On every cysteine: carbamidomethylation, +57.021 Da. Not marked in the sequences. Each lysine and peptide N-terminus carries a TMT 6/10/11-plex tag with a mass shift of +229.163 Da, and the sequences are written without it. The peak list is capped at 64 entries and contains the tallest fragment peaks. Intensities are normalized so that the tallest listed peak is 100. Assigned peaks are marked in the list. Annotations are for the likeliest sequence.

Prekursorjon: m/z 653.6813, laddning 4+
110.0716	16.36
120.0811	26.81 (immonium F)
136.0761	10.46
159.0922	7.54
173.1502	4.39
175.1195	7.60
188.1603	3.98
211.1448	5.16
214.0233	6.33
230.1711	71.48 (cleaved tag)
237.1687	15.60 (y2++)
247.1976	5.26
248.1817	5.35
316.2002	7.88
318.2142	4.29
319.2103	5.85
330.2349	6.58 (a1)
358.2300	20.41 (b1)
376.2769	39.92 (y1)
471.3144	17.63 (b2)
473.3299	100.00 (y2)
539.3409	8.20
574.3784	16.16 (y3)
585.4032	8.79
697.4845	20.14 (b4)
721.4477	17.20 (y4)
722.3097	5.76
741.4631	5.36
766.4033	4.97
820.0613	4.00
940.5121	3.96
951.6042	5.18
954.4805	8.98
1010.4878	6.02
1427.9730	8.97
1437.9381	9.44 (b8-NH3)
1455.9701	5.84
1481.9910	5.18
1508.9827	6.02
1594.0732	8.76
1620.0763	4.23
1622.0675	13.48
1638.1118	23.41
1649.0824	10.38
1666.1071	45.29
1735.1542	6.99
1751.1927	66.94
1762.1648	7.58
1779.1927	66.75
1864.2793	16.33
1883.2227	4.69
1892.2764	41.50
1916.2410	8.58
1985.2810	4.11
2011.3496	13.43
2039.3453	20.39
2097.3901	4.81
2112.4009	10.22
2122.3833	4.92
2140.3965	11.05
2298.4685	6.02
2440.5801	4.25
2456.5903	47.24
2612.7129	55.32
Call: QILLPFRKPLIIFTPK (probable)
Modified residues: only the fixed ones | Elemental formula: C120[13C]12H218N25[15N]3O25 | Theoretical neutral mass: 2610.6962 Da | Precursor error: -0.0 ppm | Bond coverage: 7 of 15 | Neutral mass: 2610.696 Da | Residues whose order the peaks leave open: P5-I12

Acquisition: Organism: Homo sapiens. Conditions of this sample: strain: iPSC line with NKX2-1 GFP and SFTPC tdTomato reporters; material: iPSC-derived alveolar epithelial type 2 cells; genotype: doxycycline-inducible KRAS G12D in AAVS1; extract: whole proteome; tmt mix: doxycycline vs vehicle. The sample was digested using trypsin. For these measurements the instrument was Q Exactive HF-X. The peak lists were processed by MaxQuant, which moves fragments of known charge to their 1+ m/z.